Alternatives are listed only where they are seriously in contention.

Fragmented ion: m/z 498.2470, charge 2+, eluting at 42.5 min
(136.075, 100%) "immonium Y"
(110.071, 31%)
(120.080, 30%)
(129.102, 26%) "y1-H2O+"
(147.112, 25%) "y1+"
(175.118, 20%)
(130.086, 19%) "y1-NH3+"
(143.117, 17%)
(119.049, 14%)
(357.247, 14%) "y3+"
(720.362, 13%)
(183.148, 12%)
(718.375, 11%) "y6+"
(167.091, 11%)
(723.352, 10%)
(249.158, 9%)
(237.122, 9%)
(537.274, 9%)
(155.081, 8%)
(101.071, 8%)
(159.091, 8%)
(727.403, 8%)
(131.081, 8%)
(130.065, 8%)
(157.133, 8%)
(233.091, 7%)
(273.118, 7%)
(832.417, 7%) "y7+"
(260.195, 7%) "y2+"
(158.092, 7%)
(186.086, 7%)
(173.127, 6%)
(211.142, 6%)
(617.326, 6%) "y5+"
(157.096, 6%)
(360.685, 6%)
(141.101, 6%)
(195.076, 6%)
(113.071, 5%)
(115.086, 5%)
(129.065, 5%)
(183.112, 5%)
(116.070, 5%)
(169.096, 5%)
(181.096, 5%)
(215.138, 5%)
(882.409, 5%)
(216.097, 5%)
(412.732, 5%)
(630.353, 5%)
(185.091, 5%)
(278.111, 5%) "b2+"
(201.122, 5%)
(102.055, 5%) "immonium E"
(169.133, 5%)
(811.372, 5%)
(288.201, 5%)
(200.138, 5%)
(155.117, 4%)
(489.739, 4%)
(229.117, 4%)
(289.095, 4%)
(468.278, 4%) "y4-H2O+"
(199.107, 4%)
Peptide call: YNTMEPLK 99%
PTMs: none; Precursor error: +0.1 ppm; Cleavages seen: 6 of 7; From protein: Carbonic anhydrase (Bma-cah-3, A0A0I9N4W9); Order not shown by the fragments: M4-E5

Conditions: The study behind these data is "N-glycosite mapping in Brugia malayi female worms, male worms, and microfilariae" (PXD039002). The sample was sourced from Brugia malayi. Sample conditions: material: microfilariae; time: microfilariae; treatment: PNGase F deglycosylation in 18O water; extract: total tryptic peptides (no enrichment). Enzyme: trypsin. The instrument was Q Exactive, and the fragmentation method was HCD.